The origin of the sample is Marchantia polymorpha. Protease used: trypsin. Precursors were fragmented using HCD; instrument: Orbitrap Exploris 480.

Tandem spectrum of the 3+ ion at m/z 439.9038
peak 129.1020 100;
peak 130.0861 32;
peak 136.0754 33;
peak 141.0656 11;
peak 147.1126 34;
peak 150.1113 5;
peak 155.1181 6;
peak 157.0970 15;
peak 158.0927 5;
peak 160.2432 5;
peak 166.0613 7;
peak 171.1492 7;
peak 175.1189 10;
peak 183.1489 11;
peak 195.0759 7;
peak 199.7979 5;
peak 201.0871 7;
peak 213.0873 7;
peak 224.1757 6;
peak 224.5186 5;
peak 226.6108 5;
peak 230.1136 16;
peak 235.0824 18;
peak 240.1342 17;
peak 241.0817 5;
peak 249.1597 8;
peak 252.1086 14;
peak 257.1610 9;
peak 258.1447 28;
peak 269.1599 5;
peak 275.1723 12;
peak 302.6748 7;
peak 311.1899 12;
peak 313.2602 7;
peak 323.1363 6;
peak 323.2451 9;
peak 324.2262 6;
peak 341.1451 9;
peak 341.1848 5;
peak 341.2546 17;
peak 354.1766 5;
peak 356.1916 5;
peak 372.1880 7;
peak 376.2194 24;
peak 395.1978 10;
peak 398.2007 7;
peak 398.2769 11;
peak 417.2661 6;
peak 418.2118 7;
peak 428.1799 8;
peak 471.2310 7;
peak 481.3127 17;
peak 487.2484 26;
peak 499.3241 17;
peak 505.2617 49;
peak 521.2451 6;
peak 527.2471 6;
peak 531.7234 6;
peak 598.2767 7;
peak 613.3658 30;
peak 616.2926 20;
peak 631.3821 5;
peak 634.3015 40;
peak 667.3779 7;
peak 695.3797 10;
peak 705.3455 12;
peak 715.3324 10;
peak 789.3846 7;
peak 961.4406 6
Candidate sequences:
- KIVGTNAEETQK	99%
Precursor error: -3.0 ppm | Matched intensity: 61% | Cleavages seen: 9 of 11 | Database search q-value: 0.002 | Precursor neutral mass: 1316.690 Da
Peak labels: y1-H2O (129.1020) | y4 (505.2617) | y5 (634.3015) | y1 (147.1126) | y1-NH3 (130.0861) | b6 (613.3658) | y2-NH3 (258.1447) | y4-H2O (487.2484) | y3 (376.2194) | y5-H2O (616.2926) | b3 (341.2546) | b5 (499.3241) | b5-H2O (481.3127) | TQ internal (230.1136) | VG internal (157.0970) | y2 (275.1723) | y6 (705.3455) | b4 (398.2769) | y2-H2O (257.1610) | b3-H2O (323.2451) | AE internal (201.0871) | a3 (313.2602) | VGTN internal (372.1880) | b7-NH3 (667.3779) | b3-NH3 (324.2262) | b2-H2O (224.1757)